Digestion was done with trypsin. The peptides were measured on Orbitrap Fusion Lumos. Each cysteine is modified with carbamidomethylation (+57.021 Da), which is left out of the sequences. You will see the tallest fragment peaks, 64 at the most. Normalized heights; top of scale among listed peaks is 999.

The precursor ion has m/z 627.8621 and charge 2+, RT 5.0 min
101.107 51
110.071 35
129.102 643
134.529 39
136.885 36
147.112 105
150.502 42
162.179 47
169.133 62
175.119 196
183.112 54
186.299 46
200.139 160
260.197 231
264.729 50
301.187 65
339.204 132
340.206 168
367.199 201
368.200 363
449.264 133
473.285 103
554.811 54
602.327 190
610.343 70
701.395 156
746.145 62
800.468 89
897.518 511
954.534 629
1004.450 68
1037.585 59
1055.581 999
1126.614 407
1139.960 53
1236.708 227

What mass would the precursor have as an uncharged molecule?
The value is 1253.710 Da, the product of (m/z − 1.00728) and 2.

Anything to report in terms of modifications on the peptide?
None.

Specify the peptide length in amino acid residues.
It has 12 residues.

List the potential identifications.
KATGPVVEQAVR
Confidence: 99%
Could also be: none close

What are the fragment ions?
101.107 (a1) | 175.119 (y1) | 183.112 (b2-NH3) | 200.139 (b2) | 301.187 (b3) | 449.264 (y8++) | 473.285 (y4) | 554.811 (y11-H2O++) | 602.327 (y5) | 701.395 (y6) | 800.468 (y7) | 897.518 (y8) | 954.534 (y9) | 1037.585 (y10-H2O) | 1055.581 (y10) | 1126.614 (y11)

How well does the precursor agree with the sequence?
The m/z calculates to 627.8619, so the error is +0.4 ppm.

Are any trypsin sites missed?
1, C-terminal to K1.

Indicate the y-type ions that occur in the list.
y1, y4, y5, y6, y7, y8, y9, y10 and y11.

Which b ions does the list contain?
b2 and b3.